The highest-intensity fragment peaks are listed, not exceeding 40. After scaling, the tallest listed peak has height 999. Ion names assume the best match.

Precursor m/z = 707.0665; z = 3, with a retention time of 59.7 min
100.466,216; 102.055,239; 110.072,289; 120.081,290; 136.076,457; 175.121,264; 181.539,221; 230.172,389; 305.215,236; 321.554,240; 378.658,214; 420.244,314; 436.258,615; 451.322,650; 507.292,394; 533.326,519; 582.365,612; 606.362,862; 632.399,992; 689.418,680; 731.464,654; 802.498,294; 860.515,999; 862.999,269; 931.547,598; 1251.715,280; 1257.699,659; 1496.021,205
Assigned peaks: 451.322: y1+ +K[+304.2071] | 582.365: y2+ +M | 420.244: b1+ +[+304.2071]-D | 533.326: b2+ +L | 632.399: b3+ +V | 731.464: b4+ +V | 860.515: b5+ +E | 102.055: imm E | 136.076: imm Y | 305.215: tag ion
Candidate peptides:
1) [+304.2071]-DLVVELYSQWMK[+304.2071], 99%
Mass error: +4.5 ppm; Intensity explained: 45%; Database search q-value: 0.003; From protein: Aminopeptidase N (Anpep, P97449); Taxon: Mus musculus; Neutral mass: 2118.178 Da; Order taken from the database: L6-W10

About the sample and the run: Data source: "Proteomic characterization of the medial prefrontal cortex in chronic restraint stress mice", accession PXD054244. Species of origin: Mus musculus. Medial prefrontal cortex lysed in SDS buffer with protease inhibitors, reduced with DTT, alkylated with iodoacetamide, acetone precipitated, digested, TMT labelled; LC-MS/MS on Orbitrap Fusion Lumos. Experimental condition: material: medial prefrontal cortex. The protein sample was treated with trypsin for digestion. MS instrument: Orbitrap Fusion Lumos.